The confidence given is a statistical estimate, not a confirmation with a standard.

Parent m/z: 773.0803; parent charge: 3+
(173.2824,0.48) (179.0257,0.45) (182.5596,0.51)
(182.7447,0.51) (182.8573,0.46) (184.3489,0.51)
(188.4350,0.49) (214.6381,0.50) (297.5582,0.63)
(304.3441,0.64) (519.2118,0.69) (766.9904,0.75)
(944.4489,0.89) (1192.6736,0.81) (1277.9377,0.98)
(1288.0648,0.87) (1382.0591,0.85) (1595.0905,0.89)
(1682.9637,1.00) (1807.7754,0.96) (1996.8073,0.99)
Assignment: M[+15.9949]ESTGLPLRIHM[+15.9949]SSSTIAILK (prob. 0.60)
Neutral mass: 2316.219 Da
Fragment ions: y15 at 1682.9637

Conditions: Sample: Mus musculus. Experimental condition: material: RNA pull-down eluate from differentiated neuronal cell lysate; extract: desthiobiotinylated RNA affinity purification. The proteins underwent trypsin digestion. Acquired on Q Exactive HF. The peak lists were processed by MaxQuant, which moves fragments of known charge to their 1+ m/z.